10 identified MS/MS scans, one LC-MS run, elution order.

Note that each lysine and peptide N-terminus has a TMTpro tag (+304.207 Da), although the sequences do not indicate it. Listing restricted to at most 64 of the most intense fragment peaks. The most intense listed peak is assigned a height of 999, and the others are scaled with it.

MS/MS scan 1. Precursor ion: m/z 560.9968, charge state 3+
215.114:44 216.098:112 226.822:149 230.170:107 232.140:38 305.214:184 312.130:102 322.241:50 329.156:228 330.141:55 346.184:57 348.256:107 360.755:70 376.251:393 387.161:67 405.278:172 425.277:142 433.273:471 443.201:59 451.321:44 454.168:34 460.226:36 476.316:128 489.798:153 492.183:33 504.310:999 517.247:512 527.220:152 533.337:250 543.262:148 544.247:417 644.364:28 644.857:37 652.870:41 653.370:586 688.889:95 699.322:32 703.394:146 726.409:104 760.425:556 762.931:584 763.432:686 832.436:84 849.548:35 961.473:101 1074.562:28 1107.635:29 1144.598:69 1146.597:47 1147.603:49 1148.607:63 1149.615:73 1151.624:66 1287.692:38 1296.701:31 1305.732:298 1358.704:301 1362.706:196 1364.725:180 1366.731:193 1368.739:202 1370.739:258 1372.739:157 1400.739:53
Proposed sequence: APTEEEIKR, 99%
Theoretical neutral mass: 1679.9703 Da
Taxon: Bdellovibrio bacteriovorus
Peak annotations: 305.214 (tag ion) | 348.256 (a1) | 360.755 (y3^2) | 376.251 (b1) | 425.277 (y4^2) | 489.798 (y5^2) | 644.364 (y8-H2O^2) | 644.857 (y8-NH3^2) | 653.370 (y8^2) | 699.322 (internal PTEEEI) | 703.394 (b4) | 832.436 (b5) | 849.548 (y4) | 961.473 (b6) | 1074.562 (b7) | 1107.635 (y6) | 1305.732 (y8)

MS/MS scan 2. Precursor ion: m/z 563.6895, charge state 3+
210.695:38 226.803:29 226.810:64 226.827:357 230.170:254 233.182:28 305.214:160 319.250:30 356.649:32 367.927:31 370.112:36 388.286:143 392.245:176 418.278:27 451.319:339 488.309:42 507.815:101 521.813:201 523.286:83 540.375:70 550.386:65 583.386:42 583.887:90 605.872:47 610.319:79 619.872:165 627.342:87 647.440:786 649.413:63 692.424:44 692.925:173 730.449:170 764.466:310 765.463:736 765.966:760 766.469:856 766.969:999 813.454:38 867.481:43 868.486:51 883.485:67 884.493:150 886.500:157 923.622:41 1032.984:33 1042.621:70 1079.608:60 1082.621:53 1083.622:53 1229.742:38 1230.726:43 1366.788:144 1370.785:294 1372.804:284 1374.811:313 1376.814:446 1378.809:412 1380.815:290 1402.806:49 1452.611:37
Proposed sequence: SMSKPVK, 99%
Theoretical neutral mass: 1688.0476 Da
Taxon: Bdellovibrio bacteriovorus
Peak annotations: 305.214 (tag ion) | 392.245 (b1) | 451.319 (y1) | 521.813 (b4^2) | 523.286 (b2) | 540.375 (y4^2) | 550.386 (y2) | 583.887 (y5^2) | 610.319 (b3) | 619.872 (b6^2) | 647.440 (y3) | 649.413 (y6^2) | 1042.621 (b4)

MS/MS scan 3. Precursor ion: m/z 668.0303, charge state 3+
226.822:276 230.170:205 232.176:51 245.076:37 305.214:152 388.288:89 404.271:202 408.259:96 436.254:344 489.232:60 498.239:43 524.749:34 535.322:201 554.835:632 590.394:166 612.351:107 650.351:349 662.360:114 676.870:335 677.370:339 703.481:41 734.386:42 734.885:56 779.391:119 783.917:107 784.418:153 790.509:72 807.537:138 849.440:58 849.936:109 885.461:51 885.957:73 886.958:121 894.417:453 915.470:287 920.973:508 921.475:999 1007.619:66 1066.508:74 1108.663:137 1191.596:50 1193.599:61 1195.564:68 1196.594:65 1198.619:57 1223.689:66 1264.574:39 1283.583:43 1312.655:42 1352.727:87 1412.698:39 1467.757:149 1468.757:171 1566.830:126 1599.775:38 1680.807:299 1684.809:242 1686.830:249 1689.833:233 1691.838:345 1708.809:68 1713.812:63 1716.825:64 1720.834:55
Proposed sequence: MVDEDTAESIKR, 99%
Theoretical neutral mass: 2001.0698 Da
Taxon: Bdellovibrio bacteriovorus
Peak annotations: 245.076 (internal DE) | 305.214 (tag ion) | 404.271 (y4^2) | 408.259 (a1) | 436.254 (b1) | 535.322 (b2) | 554.835 (y7^2) | 590.394 (y2-NH3) | 612.351 (y8^2) | 650.351 (b3) | 662.360 (parent-NH3^3) | 676.870 (y9^2) | 677.370 (y9^2 isotope) | 703.481 (y3-NH3) | 734.386 (y10^2) | 734.885 (y10^2 isotope) | 779.391 (b4) | 783.917 (y11^2) | 784.418 (y11^2 isotope) | 790.509 (y4-NH3) | 807.537 (y4) | 894.417 (b5) | 1007.619 (y6) | 1066.508 (b7) | 1108.663 (y7) | 1223.689 (y8) | 1264.574 (b9-H2O) | 1352.727 (y9) | 1467.757 (y10) | 1468.757 (y10 isotope) | 1566.830 (y11)

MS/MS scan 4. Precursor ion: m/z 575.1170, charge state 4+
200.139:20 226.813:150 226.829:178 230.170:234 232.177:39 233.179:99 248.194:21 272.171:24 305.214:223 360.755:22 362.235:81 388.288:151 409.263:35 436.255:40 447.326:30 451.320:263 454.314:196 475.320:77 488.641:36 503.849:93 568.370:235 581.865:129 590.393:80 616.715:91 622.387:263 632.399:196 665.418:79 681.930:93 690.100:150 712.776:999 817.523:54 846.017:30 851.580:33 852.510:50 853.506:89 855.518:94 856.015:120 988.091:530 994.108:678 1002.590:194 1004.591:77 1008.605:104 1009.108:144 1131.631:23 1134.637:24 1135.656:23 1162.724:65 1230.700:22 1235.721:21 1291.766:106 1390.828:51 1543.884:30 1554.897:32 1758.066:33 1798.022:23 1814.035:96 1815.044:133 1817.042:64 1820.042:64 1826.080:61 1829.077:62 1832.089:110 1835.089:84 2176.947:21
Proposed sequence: GIKVEQVTNLRK, 99%
Theoretical neutral mass: 2296.4412 Da
Taxon: Bdellovibrio bacteriovorus
Peak annotations: 305.214 (tag ion) | 360.755 (y3^2) | 362.235 (b1) | 409.263 (y4-NH3^2) | 447.326 (a2) | 451.320 (y1) | 454.314 (b3^2) | 475.320 (b2) | 503.849 (b4^2) | 568.370 (b5^2) | 581.865 (y7^2) | 590.393 (y2-NH3) | 632.399 (b6^2) | 681.930 (b7^2) | 817.523 (y4-NH3) | 846.017 (b10^2) | 1162.724 (y7) | 1291.766 (y8) | 1390.828 (y9)

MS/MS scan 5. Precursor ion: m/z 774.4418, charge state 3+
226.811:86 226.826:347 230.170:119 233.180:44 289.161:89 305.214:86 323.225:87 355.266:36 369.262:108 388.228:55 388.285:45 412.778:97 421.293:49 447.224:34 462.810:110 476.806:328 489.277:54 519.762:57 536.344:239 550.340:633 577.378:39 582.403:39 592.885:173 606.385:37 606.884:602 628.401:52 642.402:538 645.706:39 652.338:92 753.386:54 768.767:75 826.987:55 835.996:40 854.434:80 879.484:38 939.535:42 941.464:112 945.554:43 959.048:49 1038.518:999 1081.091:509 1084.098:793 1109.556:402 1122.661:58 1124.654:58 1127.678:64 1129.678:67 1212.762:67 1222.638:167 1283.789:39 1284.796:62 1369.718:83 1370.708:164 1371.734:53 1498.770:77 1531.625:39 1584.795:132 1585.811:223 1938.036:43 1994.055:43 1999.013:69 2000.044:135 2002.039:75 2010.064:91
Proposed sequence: KSQFLAPSTTYTVGGR, 99%
Theoretical neutral mass: 2320.3036 Da
Taxon: Bdellovibrio bacteriovorus
Peak annotations: 289.161 (y3) | 305.214 (tag ion) | 369.262 (b1^2) | 388.228 (y4) | 412.778 (b2^2) | 476.806 (b3^2) | 489.277 (y5) | 519.762 (y10^2) | 550.340 (b4^2) | 606.884 (b5^2) | 642.402 (b6^2) | 652.338 (y6) | 753.386 (y7) | 768.767 (parent-NH3^3) | 854.434 (y8) | 941.464 (y9) | 1038.518 (y10) | 1109.556 (y11) | 1212.762 (b5) | 1222.638 (y12) | 1283.789 (b6) | 1284.796 (b6 isotope) | 1369.718 (y13) | 1584.795 (y15) | 1585.811 (y15 isotope)

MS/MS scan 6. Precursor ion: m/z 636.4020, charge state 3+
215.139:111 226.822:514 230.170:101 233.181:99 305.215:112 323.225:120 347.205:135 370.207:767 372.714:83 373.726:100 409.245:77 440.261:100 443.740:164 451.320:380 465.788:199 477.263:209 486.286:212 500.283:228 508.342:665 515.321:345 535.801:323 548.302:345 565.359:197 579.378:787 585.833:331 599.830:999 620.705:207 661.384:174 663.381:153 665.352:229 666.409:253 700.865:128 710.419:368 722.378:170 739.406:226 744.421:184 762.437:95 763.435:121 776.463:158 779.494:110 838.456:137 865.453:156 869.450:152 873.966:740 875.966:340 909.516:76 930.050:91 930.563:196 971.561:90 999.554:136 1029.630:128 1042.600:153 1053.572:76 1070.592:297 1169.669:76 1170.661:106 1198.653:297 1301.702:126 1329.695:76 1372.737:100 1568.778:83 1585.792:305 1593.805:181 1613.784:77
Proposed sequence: RAVDALVVLSQK, 99%
Theoretical neutral mass: 1906.1861 Da
Taxon: Bdellovibrio bacteriovorus
Peak annotations: 305.215 (tag ion) | 373.726 (b4^2) | 409.245 (b5^2) | 451.320 (y1) | 465.788 (b6^2) | 515.321 (b7^2) | 579.378 (y2) | 666.409 (y3) | 779.494 (y4) | 930.563 (b6) | 1029.630 (b7)
Probably mixed in: RYDFLAQMAGK (3+), giving 508.342 (y2) | 710.419 (y4) | 739.406 (b3) | 909.516 (y6) | 999.554 (b5) | 1070.592 (b6) | 1169.669 (y8) | 1198.653 (b7) | 1329.695 (b8)

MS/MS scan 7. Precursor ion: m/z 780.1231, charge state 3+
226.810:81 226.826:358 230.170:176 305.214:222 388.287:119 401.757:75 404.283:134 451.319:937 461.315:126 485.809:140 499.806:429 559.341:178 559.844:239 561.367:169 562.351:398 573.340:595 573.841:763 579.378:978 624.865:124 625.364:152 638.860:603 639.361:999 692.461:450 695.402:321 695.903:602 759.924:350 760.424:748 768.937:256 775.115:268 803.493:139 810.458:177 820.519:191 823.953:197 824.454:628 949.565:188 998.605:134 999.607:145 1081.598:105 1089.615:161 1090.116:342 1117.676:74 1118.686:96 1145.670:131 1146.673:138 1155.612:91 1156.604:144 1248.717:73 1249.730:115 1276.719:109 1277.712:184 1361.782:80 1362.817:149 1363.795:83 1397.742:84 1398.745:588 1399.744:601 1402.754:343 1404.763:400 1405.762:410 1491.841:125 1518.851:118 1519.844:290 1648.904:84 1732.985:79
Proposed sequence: RPQALQFMLEQIQK, 99%
Theoretical neutral mass: 2337.3488 Da
Taxon: Bdellovibrio bacteriovorus
Peak annotations: 305.214 (tag ion) | 451.319 (y1) | 461.315 (b1) | 499.806 (b6^2) | 561.367 (y2-H2O) | 562.351 (y2-NH3) | 573.340 (b7^2) | 573.841 (b7^2 isotope) | 579.378 (y2) | 638.860 (b8^2) | 692.461 (y3) | 695.402 (b9^2) | 759.924 (b10^2) | 803.493 (y4-NH3) | 820.519 (y4) | 823.953 (b11^2) | 949.565 (y5) | 998.605 (b6) | 999.607 (b6 isotope) | 1117.676 (a7) | 1118.686 (a7 isotope) | 1145.670 (b7) | 1146.673 (b7 isotope) | 1248.717 (a8) | 1276.719 (b8) | 1518.851 (b10)

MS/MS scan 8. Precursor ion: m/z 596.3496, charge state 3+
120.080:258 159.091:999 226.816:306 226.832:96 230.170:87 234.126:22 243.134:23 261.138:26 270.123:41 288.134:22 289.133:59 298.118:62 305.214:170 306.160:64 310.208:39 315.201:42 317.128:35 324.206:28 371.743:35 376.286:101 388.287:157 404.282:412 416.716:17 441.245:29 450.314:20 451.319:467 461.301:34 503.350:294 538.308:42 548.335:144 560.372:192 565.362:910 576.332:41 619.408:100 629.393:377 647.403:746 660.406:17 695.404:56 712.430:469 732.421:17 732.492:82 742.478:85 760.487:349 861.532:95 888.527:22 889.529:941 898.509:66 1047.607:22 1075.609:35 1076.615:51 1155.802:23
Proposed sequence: VVGSIEWFNK, 99%
Theoretical neutral mass: 1786.0275 Da
Taxon: Bdellovibrio bacteriovorus
Peak annotations: 120.080 (immonium F) | 159.091 (immonium W) | 243.134 (internal IE) | 305.214 (tag ion) | 376.286 (a1) | 404.282 (b1) | 441.245 (y4-NH3^2) | 451.319 (y1) | 503.350 (b2) | 548.335 (y2-NH3) | 560.372 (b3) | 565.362 (y2) | 619.408 (a4) | 629.393 (b4-H2O) | 647.403 (b4) | 695.404 (y3-NH3) | 712.430 (y3) | 732.492 (a5) | 742.478 (b5-H2O) | 760.487 (b5) | 861.532 (a6) | 889.529 (b6) | 898.509 (y4) | 1047.607 (a7) | 1075.609 (b7)

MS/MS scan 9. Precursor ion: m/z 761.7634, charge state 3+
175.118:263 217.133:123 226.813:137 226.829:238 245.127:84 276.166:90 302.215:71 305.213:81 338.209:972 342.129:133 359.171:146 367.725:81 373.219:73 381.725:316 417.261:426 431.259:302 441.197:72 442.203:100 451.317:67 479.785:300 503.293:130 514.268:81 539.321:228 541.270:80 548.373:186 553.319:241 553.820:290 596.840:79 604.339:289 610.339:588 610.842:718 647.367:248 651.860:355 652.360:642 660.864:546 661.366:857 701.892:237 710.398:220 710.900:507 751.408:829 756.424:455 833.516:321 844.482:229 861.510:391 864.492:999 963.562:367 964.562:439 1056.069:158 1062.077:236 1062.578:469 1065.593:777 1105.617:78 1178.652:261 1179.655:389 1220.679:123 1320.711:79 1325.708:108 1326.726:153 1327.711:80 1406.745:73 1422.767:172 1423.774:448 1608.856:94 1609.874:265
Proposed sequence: RVDSVPFNTVIFTNLTR, 99%
Theoretical neutral mass: 2282.2708 Da
Taxon: Bdellovibrio bacteriovorus
Peak annotations: 175.118 (y1) | 217.133 (internal PF-CO) | 245.127 (internal PF) | 276.166 (y2) | 305.213 (tag ion) | 338.209 (b3^2) | 359.171 (internal PFN) | 381.725 (b4^2) | 431.259 (b5^2) | 479.785 (b6^2) | 503.293 (y4) | 553.319 (b7^2) | 553.820 (b7^2 isotope) | 604.339 (y5) | 610.339 (b8^2) | 610.842 (b8^2 isotope) | 651.860 (b9-H2O^2) | 660.864 (b9^2) | 661.366 (b9^2 isotope) | 710.398 (b10^2) | 751.408 (y6) | 833.516 (a5) | 844.482 (b5-NH3) | 861.510 (b5) | 864.492 (y7) | 963.562 (y8) | 964.562 (y8 isotope) | 1178.652 (y10) | 1320.711 (b9) | 1325.708 (y11) | 1422.767 (y12) | 1608.856 (y14)

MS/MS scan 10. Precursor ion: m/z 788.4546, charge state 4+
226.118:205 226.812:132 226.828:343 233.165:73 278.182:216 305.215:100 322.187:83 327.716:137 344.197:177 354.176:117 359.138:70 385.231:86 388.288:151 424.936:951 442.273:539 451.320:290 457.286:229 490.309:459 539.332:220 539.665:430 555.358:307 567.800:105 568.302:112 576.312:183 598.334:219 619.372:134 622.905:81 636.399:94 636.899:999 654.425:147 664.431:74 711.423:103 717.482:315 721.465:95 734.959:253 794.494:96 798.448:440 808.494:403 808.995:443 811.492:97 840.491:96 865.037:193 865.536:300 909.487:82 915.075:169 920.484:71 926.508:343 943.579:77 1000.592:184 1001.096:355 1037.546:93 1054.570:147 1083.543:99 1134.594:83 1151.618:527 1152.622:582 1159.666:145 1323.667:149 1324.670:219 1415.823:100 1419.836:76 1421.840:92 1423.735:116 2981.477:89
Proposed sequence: HLVGEKPVFIVGDPQQSIYLFR, 99%
Theoretical neutral mass: 3149.7887 Da
Taxon: Bdellovibrio bacteriovorus
Peak annotations: 226.118 (internal PQ) | 278.182 (b2^2) | 305.215 (tag ion) | 322.187 (y2) | 327.716 (b3^2) | 344.197 (internal PVF) | 354.176 (internal PQQ) | 424.936 (b6^3) | 442.273 (b1) | 457.286 (b7^3) | 490.309 (b8^3) | 539.332 (b9^3) | 555.358 (b2) | 567.800 (y9-NH3^2) | 568.302 (y9-NH3^2 isotope) | 576.312 (y9^2) | 598.334 (y4) | 619.372 (internal GEK) | 636.899 (b6^2) | 654.425 (b3) | 711.423 (y5) | 734.959 (b8^2) | 798.448 (y6) | 808.494 (b9^2) | 808.995 (b9^2 isotope) | 840.491 (b5) | 865.037 (b10^2) | 865.536 (b10^2 isotope) | 909.487 (y7-NH3) | 926.508 (y7) | 1000.592 (b13^2) | 1001.096 (b13^2 isotope) | 1037.546 (y8-NH3) | 1054.570 (y8) | 1134.594 (y9-NH3) | 1151.618 (y9) | 1152.622 (y9 isotope) | 1323.667 (y11) | 1324.670 (y11 isotope)

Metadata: The sample was obtained from Bdellovibrio bacteriovorus HD100. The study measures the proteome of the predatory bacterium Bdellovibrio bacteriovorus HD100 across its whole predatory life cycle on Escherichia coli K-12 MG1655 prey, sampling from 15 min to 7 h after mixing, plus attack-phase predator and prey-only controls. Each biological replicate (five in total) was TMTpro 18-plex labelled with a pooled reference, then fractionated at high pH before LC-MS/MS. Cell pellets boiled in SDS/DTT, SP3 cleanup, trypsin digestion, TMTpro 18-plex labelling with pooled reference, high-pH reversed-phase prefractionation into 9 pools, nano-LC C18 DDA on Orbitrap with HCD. Conditions of this sample: strain: HD100 and K-12 MG1655; material: cell pellet; genotype: wild type; medium: Ca/HEPES buffer. Peptides were generated by digestion with trypsin. Data acquired on Orbitrap Fusion Lumos.